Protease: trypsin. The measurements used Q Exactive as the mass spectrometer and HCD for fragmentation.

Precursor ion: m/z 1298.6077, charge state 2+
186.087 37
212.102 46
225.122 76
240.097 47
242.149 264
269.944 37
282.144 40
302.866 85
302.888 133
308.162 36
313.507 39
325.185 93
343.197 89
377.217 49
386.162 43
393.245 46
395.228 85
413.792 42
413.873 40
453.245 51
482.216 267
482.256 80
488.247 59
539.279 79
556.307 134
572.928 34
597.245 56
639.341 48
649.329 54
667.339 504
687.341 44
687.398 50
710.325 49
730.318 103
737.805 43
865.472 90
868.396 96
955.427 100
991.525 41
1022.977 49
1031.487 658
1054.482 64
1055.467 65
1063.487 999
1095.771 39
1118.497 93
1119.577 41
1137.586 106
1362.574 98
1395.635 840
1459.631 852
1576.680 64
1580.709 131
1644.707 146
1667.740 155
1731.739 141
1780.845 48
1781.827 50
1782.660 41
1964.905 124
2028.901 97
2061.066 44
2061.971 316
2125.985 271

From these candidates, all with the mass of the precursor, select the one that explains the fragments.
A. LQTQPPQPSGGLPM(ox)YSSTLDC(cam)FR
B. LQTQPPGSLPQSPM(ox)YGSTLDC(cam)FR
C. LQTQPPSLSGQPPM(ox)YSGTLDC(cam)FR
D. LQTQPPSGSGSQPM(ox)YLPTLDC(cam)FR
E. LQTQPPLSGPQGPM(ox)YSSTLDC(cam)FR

Candidate C.

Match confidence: almost certain, 99%
Marked peaks:
482.216,y3+ +C(cam)FR
597.245,y4+ +D
710.325,y5+ +L
868.396,y7+ +GT
955.427,y8+ +S
1118.497,y9+ +Y
1362.574,y11+ +PM(ox)
1459.631,y12+ +P
730.318,y12++
1644.707,y14+ +GQ
1731.739,y15+ +S
2028.901,y18+ +PSL
1063.487,y19++ +P
242.149,b2+ +LQ
343.197,b3+ +T
865.472,b8+
1137.586,b11+ +SGQ
1395.635,y12-CH4SO+
1580.709,y14-CH4SO+
1667.740,y15-CH4SO+
1964.905,y18-CH4SO+
2061.971,y19-CH4SO+
1031.487,y19-CH4SO++
1054.482,y19-H2O++
225.122,b2-NH3+
325.185,b3-H2O+
453.245,b4-H2O+
991.525,b10-H2O+
1119.577,b11-H2O+
186.087,int. GQ
282.144,int. PPS
395.228,int. PPSL
482.256,int. PPSLS
539.279,int. PPSLSG